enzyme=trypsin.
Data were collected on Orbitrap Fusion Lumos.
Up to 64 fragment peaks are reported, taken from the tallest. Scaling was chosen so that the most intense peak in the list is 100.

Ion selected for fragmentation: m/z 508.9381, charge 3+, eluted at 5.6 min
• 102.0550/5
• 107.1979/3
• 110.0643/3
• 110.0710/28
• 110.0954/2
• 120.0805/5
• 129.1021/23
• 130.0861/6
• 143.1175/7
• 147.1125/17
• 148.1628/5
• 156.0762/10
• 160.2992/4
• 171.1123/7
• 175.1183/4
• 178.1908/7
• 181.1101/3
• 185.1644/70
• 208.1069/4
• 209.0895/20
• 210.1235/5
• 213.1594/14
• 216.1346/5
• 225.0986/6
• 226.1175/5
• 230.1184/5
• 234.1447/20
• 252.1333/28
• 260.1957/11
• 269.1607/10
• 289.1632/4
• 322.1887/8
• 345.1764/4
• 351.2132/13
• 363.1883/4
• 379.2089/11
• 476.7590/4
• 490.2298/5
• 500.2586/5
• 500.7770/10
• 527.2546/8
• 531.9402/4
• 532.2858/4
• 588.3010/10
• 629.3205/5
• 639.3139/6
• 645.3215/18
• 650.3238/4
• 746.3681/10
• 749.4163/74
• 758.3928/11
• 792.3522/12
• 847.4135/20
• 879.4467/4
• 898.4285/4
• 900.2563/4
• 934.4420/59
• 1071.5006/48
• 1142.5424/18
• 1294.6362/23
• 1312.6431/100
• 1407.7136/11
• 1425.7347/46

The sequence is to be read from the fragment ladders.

Given a precursor m/z of 508.9381 and a charge of 3+, the neutral mass equals 1523.792 Da.

y series read C-terminus first; origin at water plus a proton (19.018):
y1 147.1125: +128.0947 = K
y2 234.1447: +87.0322 = S
y3 363.1883: +129.0436 = E
y5 588.3010: +225.1127 = perhaps P + Q (order unknown)
y6 645.3215: +57.0205 = G
y7 746.3681: +101.0466 = T
y8 847.4135: +101.0454 = T
y9 934.4420: +87.0285 = S
y10 1071.5006: +137.0586 = H
y11 1142.5424: +71.0418 = A
y13 1312.6431: +170.1007 = perhaps A + V, or G + L/I (order unknown)
y14 1425.7347: +113.0916 = L/I
Going from the last y ion to the whole peptide (MH+): 99.07 = V

So far the sequence reads VL[gap 170.1007]AHSTTG[gap 225.1127]ESK, with masses in place of the unread parts. L stands for leucine or isoleucine, which have the same mass.

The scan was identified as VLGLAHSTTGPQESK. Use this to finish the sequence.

Gap 170.1007 -> GL (170.106)
Gap 225.1127 -> PQ (225.111)
The whole peptide comes to 1523.794 Da, against 1523.792 measured.

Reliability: high
Assignments: 102.0550 [E immonium] | 110.0710 [H immonium] | 129.1021 [y1-H2O] | 130.0861 [y1-NH3] | 143.1175 [int LG-CO] | 147.1125 [y1] | 171.1123 [int LG] | 185.1644 [a2] | 213.1594 [b2] | 216.1346 [y2-H2O] | 225.0986 [int HS] | 226.1175 [int PQ] | 234.1447 [y2] | 322.1887 [int LAH] | 345.1764 [y3-H2O] | 363.1883 [y3] | 379.2089 [int GLAH] | 527.2546 [y10-H2O^2+] | 588.3010 [y5] | 645.3215 [y6] | 746.3681 [y7] | 847.4135 [y8] | 934.4420 [y9] | 1071.5006 [y10] | 1142.5424 [y11] | 1294.6362 [y13-H2O] | 1312.6431 [y13] | 1407.7136 [y14-H2O] | 1425.7347 [y14]